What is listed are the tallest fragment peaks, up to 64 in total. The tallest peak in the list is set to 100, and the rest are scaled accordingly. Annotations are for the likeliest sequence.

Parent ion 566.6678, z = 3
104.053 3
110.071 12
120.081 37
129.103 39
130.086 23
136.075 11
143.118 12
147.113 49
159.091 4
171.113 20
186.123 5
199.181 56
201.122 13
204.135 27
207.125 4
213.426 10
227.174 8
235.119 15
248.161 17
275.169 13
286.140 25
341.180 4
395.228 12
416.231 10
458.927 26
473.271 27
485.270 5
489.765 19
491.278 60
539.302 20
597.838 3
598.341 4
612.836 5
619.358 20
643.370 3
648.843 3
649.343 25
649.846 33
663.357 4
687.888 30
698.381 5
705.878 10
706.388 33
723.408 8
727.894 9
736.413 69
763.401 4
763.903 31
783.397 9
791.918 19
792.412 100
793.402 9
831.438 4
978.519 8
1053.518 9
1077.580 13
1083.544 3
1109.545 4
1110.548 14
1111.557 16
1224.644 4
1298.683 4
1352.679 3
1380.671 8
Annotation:
147.113 y1
248.161 y2
395.228 y3
698.381 y6
619.358 y11 2+
687.888 y12 2+
458.927 y12 3+
736.413 y13 2+
491.278 y13 3+
227.174 b2
129.103 y1-H2O
130.086 y1-NH3
341.180 y6-NH3 2+
727.894 y13-NH3 2+
643.370 b12-H2O 2+
199.181 a2
110.071 immonium H
120.081 immonium F
What it could be:
  LLPHIRGNVGFVFTK: 99%
Mods: none
Calculated mass: 1696.9777 Da
Mass error: +2.3 ppm
Intensity explained: 43%
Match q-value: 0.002
Source protein: Large ribosomal subunit protein uL10 (Rplp0, P14869)
Protein's organism: Mus musculus
Residues the ladder does not order: I5-V9, G10-V12

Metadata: The biological source of the sample is Mus musculus. Conditions of this sample: strain: C57BL/10J; extract: SDS lysate, MED FASP LysC and trypsin digest. The proteins were cleaved with trypsin. Note that the data were acquired on Q Exactive HF with HCD fragmentation.